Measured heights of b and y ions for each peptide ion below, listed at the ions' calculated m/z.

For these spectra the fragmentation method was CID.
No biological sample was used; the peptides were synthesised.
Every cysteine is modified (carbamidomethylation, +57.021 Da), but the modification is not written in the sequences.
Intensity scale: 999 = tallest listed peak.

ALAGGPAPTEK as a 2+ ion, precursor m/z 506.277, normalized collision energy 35
```
m/z 147.113 (10) <y1+>
m/z 185.128 (260) <b2+>
m/z 256.166 (130) <b3+>
m/z 276.155 (20) <y2+>
m/z 313.187 (70) <b4+>
m/z 321.676 (40) <y6++>
m/z 350.187 (80) <y7++>
m/z 370.208 (260) <b5+>
m/z 377.203 (40) <y3+>
m/z 378.698 (20) <y8++>
m/z 414.217 (529) <y9++>
m/z 467.261 (40) <b6+>
m/z 470.759 (130) <y10++>
m/z 474.256 (290) <y4+>
m/z 538.298 (150) <b7+>
m/z 545.293 (20) <y5+>
m/z 635.351 (30) <b8+>
m/z 642.346 (519) <y6+>
m/z 699.367 (250) <y7+>
m/z 736.399 (30) <b9+>
m/z 756.389 (539) <y8+>
m/z 827.426 (999) <y9+>
m/z 865.441 (90) <b10+>
```

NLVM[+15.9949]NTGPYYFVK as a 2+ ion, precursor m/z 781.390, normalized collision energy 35
```
m/z 228.134 (40) <b2+>
m/z 246.181 (40) <y2+>
m/z 327.203 (310) <b3+>
m/z 393.250 (240) <y3+>
m/z 474.238 (150) <b4+>
m/z 556.313 (200) <y4+>
m/z 588.281 (60) <b5+>
m/z 618.292 (110) <y10++>
m/z 667.826 (999) <y11++>
m/z 689.329 (310) <b6+>
m/z 719.376 (20) <y5+>
m/z 724.368 (110) <y12++>
m/z 746.350 (50) <b7+>
m/z 816.429 (240) <y6+>
m/z 873.451 (939) <y7+>
m/z 974.498 (260) <y8+>
m/z 1006.466 (40) <b9+>
m/z 1088.541 (470) <y9+>
m/z 1169.530 (120) <b10+>
m/z 1235.577 (959) <y10+>
m/z 1316.598 (70) <b11+>
m/z 1334.645 (200) <y11+>
m/z 1415.666 (130) <b12+>
```

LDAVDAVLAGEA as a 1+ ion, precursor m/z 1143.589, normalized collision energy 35
```
m/z 514.251 (10) <b5+>
m/z 559.309 (20) <y6+>
m/z 585.288 (50) <b6+>
m/z 630.346 (10) <y7+>
m/z 684.356 (200) <b7+>
m/z 745.373 (20) <y8+>
m/z 797.440 (180) <b8+>
m/z 868.477 (420) <b9+>
m/z 925.499 (200) <b10+>
m/z 1054.542 (999) <b11+>
```

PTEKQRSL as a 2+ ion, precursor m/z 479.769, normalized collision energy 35
```
m/z 199.108 (222) <b2+>
m/z 316.198 (111) <y5++>
m/z 328.150 (166) <b3+>
m/z 370.706 (278) <b6++>
m/z 375.235 (222) <y3+>
m/z 380.719 (222) <y6++>
m/z 414.222 (666) <b7++>
m/z 431.243 (666) <y7++>
m/z 456.245 (389) <b4+>
m/z 503.294 (999) <y4+>
m/z 584.304 (111) <b5+>
m/z 631.389 (888) <y5+>
m/z 740.405 (55) <b6+>
m/z 760.431 (943) <y6+>
m/z 861.479 (166) <y7+>
```